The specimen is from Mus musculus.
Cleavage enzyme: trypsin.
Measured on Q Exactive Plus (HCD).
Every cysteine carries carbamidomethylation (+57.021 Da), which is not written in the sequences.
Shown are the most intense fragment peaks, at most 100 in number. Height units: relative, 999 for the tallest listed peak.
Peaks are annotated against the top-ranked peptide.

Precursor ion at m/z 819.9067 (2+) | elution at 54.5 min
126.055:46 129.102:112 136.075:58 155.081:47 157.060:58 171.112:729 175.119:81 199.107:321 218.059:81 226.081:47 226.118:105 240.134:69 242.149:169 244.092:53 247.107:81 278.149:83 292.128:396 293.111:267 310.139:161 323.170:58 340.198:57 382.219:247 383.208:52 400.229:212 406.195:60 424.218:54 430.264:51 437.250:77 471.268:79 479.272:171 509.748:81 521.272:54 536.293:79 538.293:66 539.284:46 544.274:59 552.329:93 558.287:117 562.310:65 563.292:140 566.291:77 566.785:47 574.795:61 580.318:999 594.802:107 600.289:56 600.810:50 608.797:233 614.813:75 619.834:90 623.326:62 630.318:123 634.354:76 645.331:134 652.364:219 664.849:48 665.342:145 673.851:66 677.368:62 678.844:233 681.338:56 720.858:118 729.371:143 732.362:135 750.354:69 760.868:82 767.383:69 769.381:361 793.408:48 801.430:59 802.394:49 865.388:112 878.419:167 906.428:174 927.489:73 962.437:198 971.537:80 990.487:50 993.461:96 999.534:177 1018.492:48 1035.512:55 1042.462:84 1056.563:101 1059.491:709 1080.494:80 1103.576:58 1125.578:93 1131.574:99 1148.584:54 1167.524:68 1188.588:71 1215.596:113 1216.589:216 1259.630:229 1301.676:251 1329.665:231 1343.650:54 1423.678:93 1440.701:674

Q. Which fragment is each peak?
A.
- y2, 310.139
- y7, 865.388
- y8, 962.437
- y9, 1059.491
- y10, 1215.596
- y11, 1343.650
- y12, 1440.701
- y12^2, 720.858
- y13^2, 769.381
- b2, 199.107
- b4, 424.218
- b5, 580.318
- b6, 677.368
- b9, 999.534
- b10, 1056.563
- b11, 1216.589
- b11^2, 608.797
- b12, 1329.665
- b12^2, 665.342
- b13^2, 729.371
- y2-H2O, 292.128
- y2-NH3, 293.111
- y3-NH3, 406.195
- y9-NH3, 1042.462
- y12-NH3, 1423.678
- y13-NH3^2, 760.868
- b3-H2O, 278.149
- b5-H2O, 562.310
- b5-NH3, 563.292
- b11-NH3^2, 600.289
- a2, 171.112
- a9, 971.537
- a11, 1188.588
- a12, 1301.676
- internal-GC, 218.059
- internal-PQ, 226.118
- internal-LQ, 242.149
- internal-PPQ, 323.170
- internal-PQR, 382.219
- internal-PPQR, 479.272
- Imm-Y, 136.075

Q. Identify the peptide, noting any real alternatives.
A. TPPQRPPPQGCLQY
P(correct): 0.99

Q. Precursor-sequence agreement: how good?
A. m/z (calc) = 819.9065; error = +0.3 ppm.

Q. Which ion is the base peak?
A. The ion observed at m/z 580.318 is b5. It represents the first 5 residues (TPPQR), charge 1+.